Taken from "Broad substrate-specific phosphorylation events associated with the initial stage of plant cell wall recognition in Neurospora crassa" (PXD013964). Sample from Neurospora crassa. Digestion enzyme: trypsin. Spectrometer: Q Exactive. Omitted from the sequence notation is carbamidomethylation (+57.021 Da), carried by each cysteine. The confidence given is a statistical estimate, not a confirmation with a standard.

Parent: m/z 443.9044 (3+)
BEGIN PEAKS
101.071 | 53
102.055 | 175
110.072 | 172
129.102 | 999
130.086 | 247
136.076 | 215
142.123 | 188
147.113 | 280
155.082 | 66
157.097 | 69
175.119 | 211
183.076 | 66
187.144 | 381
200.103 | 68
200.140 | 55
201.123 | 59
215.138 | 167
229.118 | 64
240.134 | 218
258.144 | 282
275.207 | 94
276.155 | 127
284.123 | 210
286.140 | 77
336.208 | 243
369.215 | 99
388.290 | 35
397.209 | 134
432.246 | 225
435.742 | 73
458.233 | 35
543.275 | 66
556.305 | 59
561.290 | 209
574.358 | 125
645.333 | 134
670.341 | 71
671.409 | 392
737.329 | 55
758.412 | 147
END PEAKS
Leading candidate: AQKVENVEGVEK
Confidence in the match: almost certain
Mods: none
Molecular formula: C56H96N16O21
Calculated mass: 1328.6936 Da
Precursor error: -1.7 ppm
Cleavages seen: 6 of 11
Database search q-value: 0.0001
Source protein: Large ribosomal subunit protein uL30m (mrpl33, Q1K8Y7)
Stretches of unproven order: A1-Q2, K3-E5, N6-V7, G9-V10
Identified fragments: 101.071 (immonium Q) | 102.055 (immonium E) | 129.102 (y(1)-H2O) | 130.086 (y(1)-NH3) | 147.113 (y(1)) | 183.076 (b(2)-NH3) | 200.103 (b(2)) | 258.144 (y(2)-H2O) | 276.155 (y(2)) | 286.140 (internal VEG) | 432.246 (y(4)) | 543.275 (y(5)-H2O) | 556.305 (b(5)) | 561.290 (y(5))